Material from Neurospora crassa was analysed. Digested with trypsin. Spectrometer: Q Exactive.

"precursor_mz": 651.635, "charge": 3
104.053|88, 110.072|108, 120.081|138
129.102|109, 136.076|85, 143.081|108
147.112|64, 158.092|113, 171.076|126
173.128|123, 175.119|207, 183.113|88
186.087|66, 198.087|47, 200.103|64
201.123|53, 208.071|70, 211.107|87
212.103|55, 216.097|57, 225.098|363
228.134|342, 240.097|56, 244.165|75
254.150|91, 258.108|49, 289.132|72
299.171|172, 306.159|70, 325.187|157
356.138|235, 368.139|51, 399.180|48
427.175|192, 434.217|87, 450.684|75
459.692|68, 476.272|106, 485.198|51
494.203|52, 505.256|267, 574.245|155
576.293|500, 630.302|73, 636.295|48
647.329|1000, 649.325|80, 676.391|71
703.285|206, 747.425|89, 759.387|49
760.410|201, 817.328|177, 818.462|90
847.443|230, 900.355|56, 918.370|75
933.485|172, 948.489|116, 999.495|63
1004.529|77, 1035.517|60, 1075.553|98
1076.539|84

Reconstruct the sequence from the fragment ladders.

Converting the precursor at m/z 651.635 (3+) to neutral mass gives 1951.883 Da.

From a start of water plus a proton (19.018), the y ions read from the C-terminal end:
y1 175.119: +156.101 = R
y2 306.159: +131.040 = M
y3 434.217: +128.058 = Q
y4 505.256: +71.039 = A
y5 576.293: +71.037 = A
y6 647.329: +71.036 = A
y7 760.410: +113.081 = L/I
y8 847.443: +87.033 = S
y9 948.489: +101.046 = T
y10 1035.517: +87.028 = S
Going from the last y ion to the whole peptide (MH+): 917.37 = a gap, not read here

b series | from N-terminus | start H+ (1.007):
b2 225.098: +224.091 = tentatively H + S, order unknown
b3 356.138: +131.040 = M
b4 427.175: +71.037 = A
b5 574.245: +147.070 = F
b6 703.285: +129.040 = E
b7 817.328: +114.043 = N
b8 918.370: +101.042 = T

Sequence with mass gaps: <gap 224.091>MAFENTSTSLAAAQMR. Read L as L or I.

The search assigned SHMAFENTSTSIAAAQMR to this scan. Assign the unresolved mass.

224.091 = SH (calculated 224.091)
Peptide mass: 1951.888 Da (calculated).

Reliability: 99%
Peak assignments: [(104.053, "imm(M)"), (110.072, "imm(H)"), (120.081, "imm(F)"), (143.081, "int AA"), (158.092, "y1-NH3"), (173.128, "int SI-CO"), (175.119, "y1"), (183.113, "int SI-H2O"), (198.087, "int NT-H2O"), (200.103, "int AQ"), (201.123, "int SI"), (216.097, "int NT"), (225.098, "b2"), (289.132, "y2-NH3"), (306.159, "y2"), (356.138, "b3"), (399.180, "a4"), (427.175, "b4"), (434.217, "y3"), (450.684, "b8-H2O^2+"), (459.692, "b8^2+"), (494.203, "b9-H2O^2+"), (505.256, "y4"), (574.245, "b5"), (576.293, "y5"), (630.302, "y6-NH3"), (647.329, "y6"), (703.285, "b6"), (760.410, "y7"), (817.328, "b7"), (847.443, "y8"), (918.370, "b8"), (948.489, "y9"), (1035.517, "y10")]